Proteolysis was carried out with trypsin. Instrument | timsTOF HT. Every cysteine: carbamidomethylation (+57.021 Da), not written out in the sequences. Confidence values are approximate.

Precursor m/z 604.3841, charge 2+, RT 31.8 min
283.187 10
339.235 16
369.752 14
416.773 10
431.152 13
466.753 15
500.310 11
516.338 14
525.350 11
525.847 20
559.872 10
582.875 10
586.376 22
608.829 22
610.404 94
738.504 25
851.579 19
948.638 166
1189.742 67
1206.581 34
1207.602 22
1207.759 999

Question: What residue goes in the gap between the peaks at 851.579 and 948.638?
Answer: The observed gap, 97.059, agrees with the residue mass of proline (P), 97.053.

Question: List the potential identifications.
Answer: {"ASTPLKPIKPR": "confident, 99%"}

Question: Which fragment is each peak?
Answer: 1207.759 [parent] | 948.638 [y8] | 610.404 [y5] | 738.504 [y6] | 851.579 [y7] | 516.338 [y9-H2O++] | 369.752 [y6++] | 525.350 [y9++]

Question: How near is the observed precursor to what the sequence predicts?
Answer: The expected m/z is 604.3797, making the error +7.3 ppm.